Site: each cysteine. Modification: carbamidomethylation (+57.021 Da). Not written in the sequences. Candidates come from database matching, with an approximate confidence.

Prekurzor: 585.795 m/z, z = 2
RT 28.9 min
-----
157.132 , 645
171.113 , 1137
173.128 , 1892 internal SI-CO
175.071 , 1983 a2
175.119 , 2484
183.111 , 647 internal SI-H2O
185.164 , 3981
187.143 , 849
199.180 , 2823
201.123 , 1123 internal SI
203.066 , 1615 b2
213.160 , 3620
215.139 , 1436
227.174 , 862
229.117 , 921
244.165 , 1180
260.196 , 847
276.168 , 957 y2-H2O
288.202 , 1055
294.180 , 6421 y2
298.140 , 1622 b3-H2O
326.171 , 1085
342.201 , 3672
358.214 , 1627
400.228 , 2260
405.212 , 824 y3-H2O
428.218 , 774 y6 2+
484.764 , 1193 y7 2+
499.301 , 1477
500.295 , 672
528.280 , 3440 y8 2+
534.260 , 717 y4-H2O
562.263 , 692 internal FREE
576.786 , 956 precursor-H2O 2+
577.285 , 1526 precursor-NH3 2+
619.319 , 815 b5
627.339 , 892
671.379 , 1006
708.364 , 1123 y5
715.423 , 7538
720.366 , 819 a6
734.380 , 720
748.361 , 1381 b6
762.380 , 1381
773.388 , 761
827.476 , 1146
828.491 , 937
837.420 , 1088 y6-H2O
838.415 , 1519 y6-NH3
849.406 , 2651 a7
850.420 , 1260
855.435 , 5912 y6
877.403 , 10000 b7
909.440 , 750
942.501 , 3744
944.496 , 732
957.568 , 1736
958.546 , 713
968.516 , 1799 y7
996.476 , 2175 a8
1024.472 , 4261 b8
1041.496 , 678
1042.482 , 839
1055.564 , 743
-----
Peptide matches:
#1 DSIFREEFK: 0.99
PTMs: none; Formula: C53H79N13O17; Theoretical neutral mass: 1169.5717 Da; Bond coverage: 8 of 8; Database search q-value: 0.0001; From protein: Glucan endo-1,3-beta-glucosidase (SP41A, P23432); Protein positions: 180-188

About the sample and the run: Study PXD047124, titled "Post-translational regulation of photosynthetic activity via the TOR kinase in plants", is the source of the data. The sample is from Nicotiana benthamiana. Sample conditions: material: leaf; treatment: biotin labelling; time: 2 h; extract: streptavidin enrichment of biotinylated proteins. Digest: trypsin. The peptide ions were fragmented by HCD; the mass spectrometer was Q Exactive.